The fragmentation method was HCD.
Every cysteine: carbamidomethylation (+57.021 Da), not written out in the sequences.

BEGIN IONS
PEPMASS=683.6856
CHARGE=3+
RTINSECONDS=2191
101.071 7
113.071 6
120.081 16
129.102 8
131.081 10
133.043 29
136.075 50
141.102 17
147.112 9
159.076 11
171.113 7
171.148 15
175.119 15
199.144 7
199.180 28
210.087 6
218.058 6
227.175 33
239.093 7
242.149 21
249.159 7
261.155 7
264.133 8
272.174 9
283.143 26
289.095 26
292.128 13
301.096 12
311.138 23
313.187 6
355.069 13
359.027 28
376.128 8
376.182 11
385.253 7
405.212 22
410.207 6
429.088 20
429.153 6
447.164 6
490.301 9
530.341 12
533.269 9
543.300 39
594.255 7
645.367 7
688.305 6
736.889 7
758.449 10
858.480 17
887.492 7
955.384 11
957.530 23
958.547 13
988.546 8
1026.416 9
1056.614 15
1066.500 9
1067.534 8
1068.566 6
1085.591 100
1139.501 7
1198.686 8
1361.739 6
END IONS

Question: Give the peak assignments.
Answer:
147.112,y1+
530.341,y4+
645.367,y5+
758.449,y6+
887.492,y7+
988.546,y8+
1085.591,y9+
543.300,y9++
1198.686,y10+
1361.739,y11+
159.076,b2+
376.128,b4+
447.164,b5+
688.305,b7+
129.102,y1-H2O+
385.253,y3-NH3+
1068.566,y9-NH3+
736.889,y12-NH3++
301.096,b3-H2O+
429.153,b5-H2O+
131.081,a2+
242.149,int GAI
289.095,int CGA
313.187,int AIQ
405.212,int IQY
101.071,Q immonium
133.043,C(cam) immonium
136.075,Y immonium

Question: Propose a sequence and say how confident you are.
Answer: ASCGAIQYIPTELDQVRK, 99%